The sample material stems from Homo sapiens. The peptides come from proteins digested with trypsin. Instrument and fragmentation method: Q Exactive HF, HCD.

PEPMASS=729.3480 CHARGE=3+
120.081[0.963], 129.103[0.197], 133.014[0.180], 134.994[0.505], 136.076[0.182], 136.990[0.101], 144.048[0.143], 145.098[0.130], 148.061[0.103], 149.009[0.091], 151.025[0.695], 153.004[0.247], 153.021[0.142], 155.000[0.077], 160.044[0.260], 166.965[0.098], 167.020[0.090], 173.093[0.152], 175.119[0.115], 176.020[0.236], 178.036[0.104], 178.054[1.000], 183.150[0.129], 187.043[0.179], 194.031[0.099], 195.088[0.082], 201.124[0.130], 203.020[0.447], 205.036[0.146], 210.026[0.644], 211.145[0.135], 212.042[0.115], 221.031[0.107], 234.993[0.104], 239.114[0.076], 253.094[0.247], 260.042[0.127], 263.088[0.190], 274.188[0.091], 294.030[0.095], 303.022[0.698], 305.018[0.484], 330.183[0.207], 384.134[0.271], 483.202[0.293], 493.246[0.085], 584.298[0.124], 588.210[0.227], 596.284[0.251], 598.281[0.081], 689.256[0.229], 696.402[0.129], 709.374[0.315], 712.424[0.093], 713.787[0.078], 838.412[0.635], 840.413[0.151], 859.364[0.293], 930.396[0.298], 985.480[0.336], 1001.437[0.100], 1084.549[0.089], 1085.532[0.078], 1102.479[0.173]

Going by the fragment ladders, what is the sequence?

Precursor at m/z 729.3480 and 3+, hence neutral mass 2185.022 Da.

Take water plus a proton (19.018) as the start and read the y series from the C-terminus:
y1 148.061: +129.043 = E
y2 263.088: +115.027 = D
y 588.210: +325.122 = unidentified residues
y 689.256: +101.046 = T
y 859.364: +170.108 = a mass that would fit A + V, or G + L/I
y 930.396: +71.032 = A
y 1001.437: +71.041 = A
y 1102.479: +101.042 = T
Intact peptide (MH+) less the final y ion: 1083.55 = unidentified residues

b ions read from the N-terminal end; the starting point is a proton (1.007):
b2 253.094: +252.087 = a mass that would fit D + H
b3 384.134: +131.040 = M
b4 483.202: +99.068 = V
b5 596.284: +113.082 = L/I
b6 709.374: +113.090 = L/I
b7 838.412: +129.038 = E
b8 985.480: +147.068 = F
b9 1084.549: +99.069 = V

Result: <gap 252.087>MVLLEFVTAA<gap 170.108>T<gap 325.122>DE, incomplete where a mass is shown. L stands for leucine or isoleucine, which have the same mass.

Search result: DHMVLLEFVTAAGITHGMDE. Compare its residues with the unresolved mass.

252.087: DH, 252.086 by calculation
170.108: GI, 170.106 by calculation
325.122: HGM, 325.121 by calculation
The peptide's calculated mass is 2185.018 Da.

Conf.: very high
Assigned peaks: {"immonium F": 120.081, "y1": 148.061, "b2": 253.094, "y2": 263.088, "b3": 384.134, "b4": 483.202, "b8++": 493.246, "b10-H2O++": 584.298, "y5": 588.210, "b5": 596.284, "y6": 689.256, "b6": 709.374, "b7": 838.412, "y8": 859.364, "y9": 930.396, "b8": 985.480, "y10": 1001.437, "b9": 1084.549, "y11": 1102.479}